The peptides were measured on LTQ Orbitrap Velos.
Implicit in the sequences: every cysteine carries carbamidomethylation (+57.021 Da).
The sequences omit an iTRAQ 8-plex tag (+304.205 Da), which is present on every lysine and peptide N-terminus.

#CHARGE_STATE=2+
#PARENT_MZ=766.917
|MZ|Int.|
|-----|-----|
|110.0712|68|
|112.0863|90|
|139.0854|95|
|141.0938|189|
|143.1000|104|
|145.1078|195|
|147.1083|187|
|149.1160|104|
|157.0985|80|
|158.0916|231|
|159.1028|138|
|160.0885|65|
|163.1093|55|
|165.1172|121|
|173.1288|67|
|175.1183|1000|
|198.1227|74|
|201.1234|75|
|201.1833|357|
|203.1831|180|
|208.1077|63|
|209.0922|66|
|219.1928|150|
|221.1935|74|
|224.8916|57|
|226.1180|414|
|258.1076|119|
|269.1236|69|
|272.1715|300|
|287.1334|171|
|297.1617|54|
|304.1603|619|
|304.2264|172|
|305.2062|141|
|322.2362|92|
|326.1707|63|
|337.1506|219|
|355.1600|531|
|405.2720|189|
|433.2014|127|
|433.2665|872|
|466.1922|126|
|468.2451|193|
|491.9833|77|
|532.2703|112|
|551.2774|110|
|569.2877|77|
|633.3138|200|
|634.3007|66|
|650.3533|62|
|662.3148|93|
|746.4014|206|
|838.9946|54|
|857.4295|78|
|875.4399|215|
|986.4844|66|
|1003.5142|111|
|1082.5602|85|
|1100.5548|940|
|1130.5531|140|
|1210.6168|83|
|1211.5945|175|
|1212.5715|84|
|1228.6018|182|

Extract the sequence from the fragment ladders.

The precursor at m/z 766.917 with charge 2+ has a neutral mass of 1531.819 Da.

Reading from the C-terminal end, the y series starts at water plus a proton (19.018):
y1 175.1183: +156.1005 = R
y2 304.1603: +129.0420 = E
y3 433.2014: +129.0411 = E
y4 532.2703: +99.0689 = V
y5 633.3138: +101.0435 = T
y6 746.4014: +113.0876 = L/I
y7 875.4399: +129.0385 = E
y9 1100.5548: +225.1149 = possibly P + Q (order not shown)
The gap from the last y ion to the whole peptide (MH+) is 432.27, which corresponds to Q with the terminal +304.21

That gives Q<gap 225.1149>ELTVEER; these steps do not settle the rest. Leu and Ile weigh the same, so both are written L.

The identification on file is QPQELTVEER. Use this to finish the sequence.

The gap of 225.1149 is PQ, calculated 225.111.
The peptide's calculated mass is 1531.815 Da.

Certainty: very high
Annotated peaks:
immonium R-NH3: 112.09
y1-NH3: 158.09
internal TV-CO: 173.13
y1: 175.12
internal PQ-CO: 198.12
internal TV: 201.12
internal PQ: 226.12
internal QE: 258.11
y2-NH3: 287.13
y2: 304.16
tag ion: 305.21
internal PQE-H2O: 337.15
internal PQE: 355.16
a1: 405.27
y3: 433.20
b1: 433.27
internal PQEL: 468.25
y4: 532.27
internal PQELT: 569.29
y5: 633.31
y6: 746.40
y7-H2O: 857.43
y7: 875.44
y8-NH3: 986.48
y9: 1100.55